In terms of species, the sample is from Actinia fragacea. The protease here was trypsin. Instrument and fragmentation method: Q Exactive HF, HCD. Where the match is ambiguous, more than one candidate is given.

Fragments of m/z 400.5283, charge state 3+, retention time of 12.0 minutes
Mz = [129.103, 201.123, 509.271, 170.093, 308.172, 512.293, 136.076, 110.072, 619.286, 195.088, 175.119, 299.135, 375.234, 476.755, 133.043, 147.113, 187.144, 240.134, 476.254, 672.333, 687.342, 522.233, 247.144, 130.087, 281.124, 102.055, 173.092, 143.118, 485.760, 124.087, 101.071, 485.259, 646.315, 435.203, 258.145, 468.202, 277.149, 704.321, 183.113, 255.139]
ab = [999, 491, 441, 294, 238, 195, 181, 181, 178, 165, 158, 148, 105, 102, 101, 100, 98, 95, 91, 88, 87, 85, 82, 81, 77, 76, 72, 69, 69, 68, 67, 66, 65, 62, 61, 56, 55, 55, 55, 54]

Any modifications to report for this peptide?
Yep: carbamidomethylation on C5 and carbamidomethylation on C8.

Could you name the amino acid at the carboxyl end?
Residue: lysine (K).

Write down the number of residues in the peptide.
10 residues.

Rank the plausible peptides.
1. LGHLC(+57.02)PSC(+57.02)QK (confident, 99%)

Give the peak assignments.
101.071 (Q immonium), 110.072 (H immonium), 129.103 (y1-H2O), 130.087 (y1-NH3), 133.043 (C(cam) immonium), 143.118 (a2), 147.113 (y1), 258.145 (y2-NH3), 308.172 (b3), 435.203 (y3), 522.233 (y4), 619.286 (y5)

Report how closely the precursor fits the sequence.
Calculation gives m/z 400.5268, hence an error of +3.6 ppm.

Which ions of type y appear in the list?
y1, y3, y4 and y5.

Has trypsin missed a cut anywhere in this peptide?
There are none.

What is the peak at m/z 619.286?
m/z 619.286 is assigned as y5, that is, the last 5 residues (PSCQK), charge 1+.